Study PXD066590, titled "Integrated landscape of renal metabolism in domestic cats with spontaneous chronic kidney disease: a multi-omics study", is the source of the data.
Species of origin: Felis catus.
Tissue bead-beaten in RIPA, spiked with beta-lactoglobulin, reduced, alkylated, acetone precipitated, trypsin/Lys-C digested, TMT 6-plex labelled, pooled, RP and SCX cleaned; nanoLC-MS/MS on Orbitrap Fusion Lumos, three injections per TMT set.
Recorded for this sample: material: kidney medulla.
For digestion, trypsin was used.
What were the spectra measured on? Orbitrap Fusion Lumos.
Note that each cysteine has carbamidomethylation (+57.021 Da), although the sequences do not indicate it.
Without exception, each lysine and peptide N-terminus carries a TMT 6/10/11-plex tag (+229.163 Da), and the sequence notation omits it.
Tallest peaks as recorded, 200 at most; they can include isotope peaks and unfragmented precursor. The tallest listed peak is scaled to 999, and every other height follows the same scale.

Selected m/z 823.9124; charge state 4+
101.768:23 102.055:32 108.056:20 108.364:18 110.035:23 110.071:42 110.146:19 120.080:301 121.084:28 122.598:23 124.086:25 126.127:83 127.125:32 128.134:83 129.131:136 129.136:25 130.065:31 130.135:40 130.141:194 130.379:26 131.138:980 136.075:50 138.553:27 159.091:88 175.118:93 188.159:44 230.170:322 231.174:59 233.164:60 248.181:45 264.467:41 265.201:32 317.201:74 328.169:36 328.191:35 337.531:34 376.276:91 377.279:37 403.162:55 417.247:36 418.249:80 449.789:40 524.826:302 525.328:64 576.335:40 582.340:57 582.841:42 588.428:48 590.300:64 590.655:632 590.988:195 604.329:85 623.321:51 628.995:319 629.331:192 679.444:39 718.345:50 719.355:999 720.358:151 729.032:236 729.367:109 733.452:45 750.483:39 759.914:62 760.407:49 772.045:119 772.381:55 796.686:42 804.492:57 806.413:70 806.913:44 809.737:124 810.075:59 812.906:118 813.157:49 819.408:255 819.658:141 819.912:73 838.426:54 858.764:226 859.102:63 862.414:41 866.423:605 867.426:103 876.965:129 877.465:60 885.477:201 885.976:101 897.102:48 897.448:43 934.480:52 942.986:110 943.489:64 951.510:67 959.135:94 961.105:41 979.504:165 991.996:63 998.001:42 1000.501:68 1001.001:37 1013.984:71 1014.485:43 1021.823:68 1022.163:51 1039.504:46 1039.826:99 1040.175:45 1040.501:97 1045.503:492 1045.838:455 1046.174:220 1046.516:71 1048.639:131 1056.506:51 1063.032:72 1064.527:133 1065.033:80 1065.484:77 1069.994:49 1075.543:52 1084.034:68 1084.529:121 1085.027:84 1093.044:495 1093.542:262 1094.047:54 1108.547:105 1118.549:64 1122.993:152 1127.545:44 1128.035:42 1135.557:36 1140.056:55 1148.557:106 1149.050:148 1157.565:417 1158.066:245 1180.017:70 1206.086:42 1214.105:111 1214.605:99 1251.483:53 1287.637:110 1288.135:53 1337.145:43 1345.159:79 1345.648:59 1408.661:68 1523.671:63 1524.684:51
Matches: {"STWDFIEGGADDSFTRDDNIAAFKR": "99%"}
Modified residues: only the fixed ones; Formula: C140[13C]8H220N36[15N]2O47; Backbone bonds with an ion: 17 of 24; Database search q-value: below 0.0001; Taxon: Felis catus; Order taken from the database: G9-A10, S13-D17, I20-A21, F23-K24
Peak labels: 102.055 [immonium E]; 120.080 [immonium F]; 121.084 [immonium F iso1]; 126.127 [reporter ion]; 127.125 [reporter ion]; 128.134 [reporter ion]; 129.131 [reporter ion]; 129.136 [reporter ion]; 130.135 [reporter ion]; 130.141 [reporter ion]; 131.138 [reporter ion]; 159.091 [immonium W]; 175.118 [y1]; 230.170 [intact tag]; 231.174 [intact tag iso1]; 317.201 [b1]; 403.162 [internal-TWD]; 418.249 [b2]; 524.826 [y7++]; 525.328 [y7++ iso1]; 576.335 [a3]; 582.340 [y8++]; 582.841 [y8++ iso1]; 590.655 [y13+++]; 590.988 [y13+++ iso1]; 604.329 [b3]; 628.995 [y14+++]; 629.331 [y14+++ iso1]; 679.444 [y3]; 719.355 [b4]; 720.358 [b4 iso1]; 729.032 [y18+++]; 729.367 [y18+++ iso1]; 733.452 [y4-NH3]; 750.483 [y4]; 759.914 [y11-NH3++]; 772.045 [y19+++]; 772.381 [y19+++ iso1]; 804.492 [y5-NH3]; 809.737 [y20+++]; 810.075 [y20+++ iso1]; 819.408 [precursor-H2O++++]; 819.658 [precursor-NH3++++]; 819.912 [precursor-NH3++++ iso1]; 838.426 [a5]; 858.764 [y21+++]; 859.102 [y21+++ iso1]; 866.423 [b5]; 867.426 [b5 iso1]; 876.965 [y13-NH3++]; 877.465 [y13-NH3++ iso1]; 885.477 [y13++]; 885.976 [y13++ iso1]; 897.102 [y22+++]; 934.480 [y14-NH3++]; 942.986 [y14++]; 943.489 [y14++ iso1]; 951.510 [a6]; 959.135 [y23+++]; 979.504 [b6]; 991.996 [y15-NH3++]; 1000.501 [y15++]; 1001.001 [y15++ iso1]; 1040.175 [b24+++]; 1040.501 [b24+++ iso1]; 1048.639 [y7]; 1064.527 [y17++]; 1065.033 [y17++ iso1]; 1065.484 [b17++]; 1084.034 [y18-H2O++]; 1084.529 [y18-NH3++]; 1085.027 [y18-NH3++ iso1]; 1093.044 [y18++]; 1093.542 [y18++ iso1]; 1094.047 [y18++ iso2]; 1108.547 [b7]; 1122.993 [b18++]; 1148.557 [y19-H2O++]; 1149.050 [y19-H2O++ iso1]; 1157.565 [y19++]; 1158.066 [y19++ iso1]; 1180.017 [b19++]; 1214.105 [y20++]; 1214.605 [y20++ iso1]; 1287.637 [y21++]; 1288.135 [y21++ iso1]; 1345.159 [y22++]; 1408.661 [b11]; 1523.671 [b12]; 1524.684 [b12 iso1]